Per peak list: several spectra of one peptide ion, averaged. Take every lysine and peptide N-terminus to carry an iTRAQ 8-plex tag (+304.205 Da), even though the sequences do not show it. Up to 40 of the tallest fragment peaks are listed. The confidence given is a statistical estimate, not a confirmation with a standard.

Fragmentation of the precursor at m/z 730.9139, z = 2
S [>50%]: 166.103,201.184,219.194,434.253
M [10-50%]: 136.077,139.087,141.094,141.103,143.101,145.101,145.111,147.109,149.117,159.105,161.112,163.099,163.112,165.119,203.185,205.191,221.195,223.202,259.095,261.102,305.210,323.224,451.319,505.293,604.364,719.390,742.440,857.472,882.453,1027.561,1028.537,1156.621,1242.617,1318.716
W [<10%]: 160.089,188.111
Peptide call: EAVDYQK
Chance of being right: 99%
Mods: only the fixed ones
Formula: C51[13C]14H105N15[15N]2O20
Protein match: Adenylosuccinate synthetase (purA, P0A7D4)
Residues: 180-186
Residues whose order the peaks leave open: none
Ions assigned:
y1: 451.32
y3: 742.44
y4: 857.47
b1: 434.25
b2: 505.29
b3: 604.36
b4: 719.39
b5: 882.45
imm Y: 136.08
cleaved tag: 305.21

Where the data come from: The origin of the sample is Escherichia coli. Fragmentation mode: HCD.